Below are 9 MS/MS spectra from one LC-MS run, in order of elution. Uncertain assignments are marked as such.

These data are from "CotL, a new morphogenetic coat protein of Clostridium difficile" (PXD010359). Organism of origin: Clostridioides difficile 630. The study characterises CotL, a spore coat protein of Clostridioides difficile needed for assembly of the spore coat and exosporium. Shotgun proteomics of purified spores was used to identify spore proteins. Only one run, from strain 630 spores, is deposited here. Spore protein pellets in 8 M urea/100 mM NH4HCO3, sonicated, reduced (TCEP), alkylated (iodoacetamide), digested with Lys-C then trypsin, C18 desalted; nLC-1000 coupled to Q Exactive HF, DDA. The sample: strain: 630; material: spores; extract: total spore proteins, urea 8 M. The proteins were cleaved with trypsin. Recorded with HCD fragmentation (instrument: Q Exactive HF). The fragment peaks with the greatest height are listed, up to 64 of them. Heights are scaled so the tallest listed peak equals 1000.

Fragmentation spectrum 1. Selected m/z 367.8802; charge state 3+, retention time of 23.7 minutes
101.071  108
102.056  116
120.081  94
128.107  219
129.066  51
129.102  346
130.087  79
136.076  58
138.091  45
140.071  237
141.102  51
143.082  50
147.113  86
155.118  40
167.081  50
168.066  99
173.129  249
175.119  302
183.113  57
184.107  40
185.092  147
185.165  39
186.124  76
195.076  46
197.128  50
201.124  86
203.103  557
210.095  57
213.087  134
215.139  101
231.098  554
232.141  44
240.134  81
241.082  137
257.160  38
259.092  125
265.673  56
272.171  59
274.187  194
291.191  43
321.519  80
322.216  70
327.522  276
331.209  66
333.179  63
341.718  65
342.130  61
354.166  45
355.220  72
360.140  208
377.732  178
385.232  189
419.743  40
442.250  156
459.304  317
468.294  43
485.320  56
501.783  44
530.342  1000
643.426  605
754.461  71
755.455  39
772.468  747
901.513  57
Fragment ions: Imm-E (102.056), a(2) (173.129), y(1) (175.119), b(2)-H2O (183.113), b(2) (201.124), internal-TE-CO (203.103), internal-TE-H2O (213.087), internal-TE (231.098), internal-EE-H2O (241.082), y(2)-NH3 (257.160), internal-EE (259.092), y(4)^2+ (265.673), y(2) (274.187), y(5)^2+ (322.216), internal-TEE-H2O (342.130), internal-TEE (360.140), y(6)-H2O^2+ (377.732), y(7)-H2O^2+ (442.250), y(3) (459.304), y(8)^2+ (501.783), y(4) (530.342), y(5) (643.426), y(6)-H2O (754.461), y(6) (772.468), y(7) (901.513)
First choice: VTEEIAK[Carbamidomethyl]VR
Assignment confidence: 75%
Alternative assignments: something else (confidence 25%)
Neutral mass: 1100.619 Da

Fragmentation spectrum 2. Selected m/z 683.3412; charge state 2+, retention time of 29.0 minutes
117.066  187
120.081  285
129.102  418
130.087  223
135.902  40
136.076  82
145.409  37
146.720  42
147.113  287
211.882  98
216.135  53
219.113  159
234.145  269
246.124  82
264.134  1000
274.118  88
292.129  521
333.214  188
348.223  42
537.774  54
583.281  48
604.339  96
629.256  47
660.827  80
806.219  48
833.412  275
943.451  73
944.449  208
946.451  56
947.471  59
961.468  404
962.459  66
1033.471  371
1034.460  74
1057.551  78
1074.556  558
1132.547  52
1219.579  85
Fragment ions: a(1) (117.066), Imm-F (120.081), y(1)-H2O (129.102), y(1)-NH3 (130.087), y(1) (147.113), y(2)-H2O (216.135), y(2) (234.145), a(2) (264.134), b(2)-H2O (274.118), b(2) (292.129), y(3) (333.214), y(5) (604.339), y(7) (833.412), y(8)-H2O (943.451), y(8)-NH3 (944.449), y(8) (961.468), b(8) (1033.471), y(9) (1074.556), b(9) (1132.547), b(10) (1219.579)
First choice: [Carbamidomethyl]-SFLQNDRDVSK
Assignment confidence: 70%
Alternative assignments: something else (confidence 30%)
Neutral mass: 1364.668 Da

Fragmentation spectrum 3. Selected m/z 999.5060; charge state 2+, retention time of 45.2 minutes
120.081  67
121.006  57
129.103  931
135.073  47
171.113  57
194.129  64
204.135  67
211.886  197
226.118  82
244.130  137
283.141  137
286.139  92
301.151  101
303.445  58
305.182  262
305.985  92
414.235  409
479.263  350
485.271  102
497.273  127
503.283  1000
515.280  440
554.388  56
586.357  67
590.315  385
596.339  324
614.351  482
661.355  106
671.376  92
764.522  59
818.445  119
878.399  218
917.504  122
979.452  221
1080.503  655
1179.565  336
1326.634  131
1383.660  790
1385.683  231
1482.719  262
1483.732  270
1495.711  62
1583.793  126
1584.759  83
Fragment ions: Imm-F (120.081), y(1)-H2O (129.103), b(2) (171.113), y(2) (204.135), internal-DK (244.130), b(3) (286.139), internal-GDK (301.151), y(3) (305.182), b(4) (414.235), y(5)-H2O (485.271), b(5)-H2O (497.273), y(5) (503.283), b(5) (515.280), a(6) (586.357), y(6) (590.315), b(6)-H2O (596.339), b(6) (614.351), y(7) (661.355), b(7) (671.376), b(8) (818.445), y(9) (878.399), b(9) (917.504), y(10) (979.452), y(11) (1080.503), y(12) (1179.565), y(13) (1326.634), y(14) (1383.660), y(15) (1482.719), y(15) isotope (1483.732)
First choice: IGDKTVGFVTTGC[Carbamidomethyl]ASPTTGK via the M+1 peak
Assignment confidence: 99%
Theoretical neutral mass: 1995.9935 Da
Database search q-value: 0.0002
Species: Clostridioides difficile
Neutral mass: 1996.997 Da (M+1 peak)

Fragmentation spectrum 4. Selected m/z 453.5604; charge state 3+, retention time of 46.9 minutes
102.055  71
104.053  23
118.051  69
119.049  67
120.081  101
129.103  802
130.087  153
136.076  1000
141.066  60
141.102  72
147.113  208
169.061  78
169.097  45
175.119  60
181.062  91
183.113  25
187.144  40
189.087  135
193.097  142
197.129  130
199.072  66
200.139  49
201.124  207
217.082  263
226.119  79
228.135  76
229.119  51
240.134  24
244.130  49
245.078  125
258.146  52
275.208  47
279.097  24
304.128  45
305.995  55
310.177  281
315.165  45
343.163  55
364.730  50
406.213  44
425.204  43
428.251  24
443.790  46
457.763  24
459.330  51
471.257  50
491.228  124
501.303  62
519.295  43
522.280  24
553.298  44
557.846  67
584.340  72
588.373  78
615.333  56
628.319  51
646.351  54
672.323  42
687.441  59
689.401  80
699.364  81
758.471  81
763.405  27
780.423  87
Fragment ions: a(1) (102.055), y(1)-H2O (129.103), y(1)-NH3 (130.087), Imm-Y (136.076), y(1) (147.113), b(2)-H2O (169.061), y(2) (310.177), internal-DLN (343.163), y(3) (425.204), internal-NIKD (471.257), y(4) (553.298), y(6)-NH3 (763.405), y(6) (780.423)
First choice: EGYDLNIKDYK via the M+1 peak
Assignment confidence: 99%
Theoretical neutral mass: 1356.6561 Da
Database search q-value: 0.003
Species: Clostridioides difficile
Neutral mass: 1357.659 Da (M+1 peak)

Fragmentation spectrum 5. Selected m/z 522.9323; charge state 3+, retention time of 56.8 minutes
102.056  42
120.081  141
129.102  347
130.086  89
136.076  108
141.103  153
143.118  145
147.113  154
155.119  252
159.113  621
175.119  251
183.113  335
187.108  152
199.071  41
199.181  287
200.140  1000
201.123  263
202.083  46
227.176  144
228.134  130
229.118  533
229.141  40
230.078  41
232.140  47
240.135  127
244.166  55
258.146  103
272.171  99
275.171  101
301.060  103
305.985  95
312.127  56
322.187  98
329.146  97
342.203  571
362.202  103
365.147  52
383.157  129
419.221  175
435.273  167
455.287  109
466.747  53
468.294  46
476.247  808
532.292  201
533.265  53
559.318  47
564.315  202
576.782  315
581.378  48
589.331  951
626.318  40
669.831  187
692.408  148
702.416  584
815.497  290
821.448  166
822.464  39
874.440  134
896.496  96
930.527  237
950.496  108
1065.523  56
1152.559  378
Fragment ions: Imm-E (102.056), Imm-F (120.081), y(1) (175.119), a(2) (200.140), b(2) (228.134), y(2) (322.187), y(3) (435.273), y(7)-H2O^2+ (466.747), y(8)^2+ (533.265), y(4) (564.315), y(9)^2+ (576.782), y(10)^2+ (626.318), y(11)^2+ (669.831), y(5) (692.408), y(6) (821.448), y(7) (950.496), y(8) (1065.523), y(9) (1152.559)
First choice: NISVSDEEKEIFR via the M+1 peak
Assignment confidence: 99%
Theoretical neutral mass: 1564.7733 Da
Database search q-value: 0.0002
Species: Clostridioides difficile
Neutral mass: 1565.775 Da (M+1 peak)

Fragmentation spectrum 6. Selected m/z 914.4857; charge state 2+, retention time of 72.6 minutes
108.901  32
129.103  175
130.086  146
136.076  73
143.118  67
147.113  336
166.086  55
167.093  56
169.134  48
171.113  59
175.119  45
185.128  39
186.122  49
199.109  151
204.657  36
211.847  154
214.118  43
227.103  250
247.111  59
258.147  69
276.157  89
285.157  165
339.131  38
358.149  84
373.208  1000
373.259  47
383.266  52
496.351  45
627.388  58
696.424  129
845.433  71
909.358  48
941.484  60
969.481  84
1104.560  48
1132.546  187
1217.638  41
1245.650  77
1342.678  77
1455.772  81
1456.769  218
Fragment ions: y(1)-H2O (129.103), y(1)-NH3 (130.086), Imm-Y (136.076), a(2) (143.118), y(1) (147.113), b(2) (171.113), internal-NV-CO (186.122), internal-PE-CO (199.109), internal-NV (214.118), internal-PE (227.103), y(2)-H2O (258.147), y(2) (276.157), b(3) (285.157), y(3) (373.208), y(6) (696.424), a(8) (941.484), b(8) (969.481), b(9) (1132.546), b(11) (1342.678), b(12) (1455.772)
First choice: GLNVEVYH[Carbamidomethyl]YPLIPEK
Assignment confidence: 65%
Alternative assignments: GLNVE[Carbamidomethyl]VYHYPLIPEK (confidence 10%); something else (confidence 25%)
Too few site-determining ions to place the modification firmly.
Neutral mass: 1826.957 Da

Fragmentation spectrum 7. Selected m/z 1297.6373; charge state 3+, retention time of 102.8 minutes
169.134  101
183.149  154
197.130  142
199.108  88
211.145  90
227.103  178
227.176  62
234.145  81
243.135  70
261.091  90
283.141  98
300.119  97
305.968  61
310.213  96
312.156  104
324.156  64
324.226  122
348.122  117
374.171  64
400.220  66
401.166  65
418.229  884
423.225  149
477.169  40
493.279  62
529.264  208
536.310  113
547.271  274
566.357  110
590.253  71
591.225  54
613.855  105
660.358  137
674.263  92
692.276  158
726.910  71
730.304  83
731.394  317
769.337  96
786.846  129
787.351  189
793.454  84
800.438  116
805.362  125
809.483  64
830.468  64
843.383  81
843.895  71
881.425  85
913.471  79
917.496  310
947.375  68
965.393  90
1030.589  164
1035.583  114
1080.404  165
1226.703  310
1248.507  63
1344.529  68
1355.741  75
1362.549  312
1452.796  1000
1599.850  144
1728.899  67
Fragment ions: internal-PV-CO (169.134), internal-PI-CO (183.149), internal-PV (197.130), internal-PE-CO (199.108), internal-PI (211.145), internal-PE (227.103), internal-II (227.176), y(2) (234.145), internal-LE (243.135), internal-PAN (283.141), b(3)-H2O (300.119), internal-PVI (310.213), internal-PEP (324.156), internal-PII (324.226), internal-EFP (374.171), y(4)-H2O (400.220), b(4)-H2O (401.166), y(4) (418.229), internal-PEPV (423.225), internal-PANPI (493.279), y(5)-H2O (529.264), internal-PEPVI (536.310), y(5) (547.271), internal-PIILE (566.357), b(6) (591.225), y(12)^2+ (613.855), y(6) (660.358), b(7)-H2O (674.263), b(7) (692.276), y(14)^2+ (726.910), y(7) (731.394), b(8)-H2O (787.351), y(15)^2+ (800.438), b(8) (805.362), y(8) (830.468), y(9) (917.496), b(9)-H2O (947.375), b(9) (965.393), y(10) (1030.589), b(10) (1080.404), y(12) (1226.703), b(12) (1248.507), b(13)-H2O (1344.529), y(13) (1355.741), b(13) (1362.549), y(14) (1452.796), y(15) (1599.850), y(16) (1728.899)
First choice: DTTTGDTLC[Carbamidomethyl]DPANPIILESM[Oxidation]EFPEPVISVAIEPSSK via the M+1 peak
Assignment confidence: 90%
Theoretical neutral mass: 3888.8537 Da
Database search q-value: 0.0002
Species: Clostridioides difficile
Neutral mass: 3889.890 Da (M+1 peak)

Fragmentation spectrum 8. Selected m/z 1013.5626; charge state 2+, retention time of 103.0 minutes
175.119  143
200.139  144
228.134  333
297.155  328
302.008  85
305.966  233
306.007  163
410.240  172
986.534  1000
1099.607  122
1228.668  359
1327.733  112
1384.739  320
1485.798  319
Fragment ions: y(1) (175.119), a(2) (200.139), b(2) (228.134), b(3)-H2O (297.155), b(4)-H2O (410.240), y(8) (986.534), y(9) (1099.607), y(10) (1228.668), y(11) (1327.733), y(12) (1384.739), y(13) (1485.798)
First choice: NISLLTGVEIPFPIIEDR
Assignment confidence: 90%
Theoretical neutral mass: 2025.1146 Da
Precursor error: -2.0 ppm
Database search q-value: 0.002
Species: Clostridioides difficile
Neutral mass: 2025.111 Da
Peptide ends: one end was not made by the enzyme

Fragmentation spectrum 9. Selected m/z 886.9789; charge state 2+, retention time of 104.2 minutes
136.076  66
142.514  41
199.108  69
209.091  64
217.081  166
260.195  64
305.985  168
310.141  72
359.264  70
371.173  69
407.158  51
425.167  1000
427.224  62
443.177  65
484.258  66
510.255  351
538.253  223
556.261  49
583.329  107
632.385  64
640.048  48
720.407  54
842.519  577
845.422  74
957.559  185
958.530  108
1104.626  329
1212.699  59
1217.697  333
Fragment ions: a(2) (199.108), b(2)-H2O (209.091), internal-TD (217.081), y(2) (260.195), b(3)-H2O (310.141), y(3) (359.264), internal-PLC[Carbamidomethyl] (371.173), b(4)-H2O (425.167), b(4) (443.177), internal-PLC[Carbamidomethyl]L (484.258), b(5)-H2O (538.253), b(5) (556.261), internal-PLC[Carbamidomethyl]LV (583.329), y(5) (632.385), y(7) (842.519), y(8) (957.559), y(9) (1104.626), y(10) (1217.697)
First choice: EPTDILFDPLC[Carbamidomethyl]LVIK
Assignment confidence: 99%
Theoretical neutral mass: 1771.9430 Da
Precursor error: +0.1 ppm
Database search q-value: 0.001
Species: Clostridioides difficile
Neutral mass: 1771.943 Da
Peptide ends: one end was not made by the enzyme